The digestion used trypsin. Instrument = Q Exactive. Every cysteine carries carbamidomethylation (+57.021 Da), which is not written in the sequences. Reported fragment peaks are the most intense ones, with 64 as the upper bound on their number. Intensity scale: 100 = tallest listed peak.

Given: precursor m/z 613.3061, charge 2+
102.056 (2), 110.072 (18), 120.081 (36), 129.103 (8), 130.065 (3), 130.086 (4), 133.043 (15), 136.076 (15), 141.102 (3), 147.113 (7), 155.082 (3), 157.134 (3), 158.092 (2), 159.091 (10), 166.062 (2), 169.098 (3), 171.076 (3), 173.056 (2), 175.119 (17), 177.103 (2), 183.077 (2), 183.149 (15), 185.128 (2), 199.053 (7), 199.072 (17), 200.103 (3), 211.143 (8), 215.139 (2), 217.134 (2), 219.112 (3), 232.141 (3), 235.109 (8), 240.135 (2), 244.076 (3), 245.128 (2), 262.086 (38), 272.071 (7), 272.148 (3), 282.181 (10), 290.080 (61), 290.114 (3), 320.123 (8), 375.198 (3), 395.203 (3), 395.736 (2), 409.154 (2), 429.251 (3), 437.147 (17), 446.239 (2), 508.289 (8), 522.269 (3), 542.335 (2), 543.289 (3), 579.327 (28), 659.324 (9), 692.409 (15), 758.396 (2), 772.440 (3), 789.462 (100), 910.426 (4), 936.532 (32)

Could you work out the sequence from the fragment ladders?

The neutral mass of the precursor (m/z 613.3061, 2+) is 1224.598 Da.

Reading from the C-terminal end, the y series starts at water plus a proton (19.018):
y1 175.119: +156.101 = R
y2 232.141: +57.022 = G
y3 395.203: +163.062 = Y
y4 508.289: +113.086 = L/I
y5 579.327: +71.038 = A
y6 692.409: +113.082 = L/I
y7 789.462: +97.053 = P
y8 936.532: +147.070 = F
Whole peptide (MH+) minus the last y ion: 289.07 = a mass that would fit C(+57.02) + E

Take a proton (1.007) as the start and read the b series from the N-terminus:
b2 290.080: +289.073 = a mass that would fit C(+57.02) + E
b3 437.147: +147.067 = F

Partial sequence: <gap 289.073>FPLALYGR. Read L as L or I.

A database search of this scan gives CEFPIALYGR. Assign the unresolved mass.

Gap 289.073 -> C[Carbamidomethyl]E (289.073)
Peptide mass: 1224.596 Da (calculated).

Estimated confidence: 0.99
Peak annotations: 102.06 [imm E], 120.08 [imm F], 133.04 [a1], 136.08 [imm Y], 157.13 [internal-IA-28], 158.09 [y1-17], 175.12 [y1], 183.15 [internal-PI-28], 185.13 [internal-IA], 211.14 [internal-PI], 217.13 [internal-FP-28], 232.14 [y2], 245.13 [internal-FP], 262.09 [a2], 272.07 [b2-18], 282.18 [internal-PIA], 290.08 [b2], 395.20 [y3], 409.15 [a3], 429.25 [internal-FPIA], 437.15 [b3], 508.29 [y4], 579.33 [y5], 692.41 [y6], 772.44 [y7-17], 789.46 [y7], 936.53 [y8]
Apparently also in the isolation window: DFGFVHFAER, charge 2, m/z 612.79; its peaks: 320.12 [b3], 375.20 [y3], 522.27 [y4], 659.32 [y5], 758.40 [y6]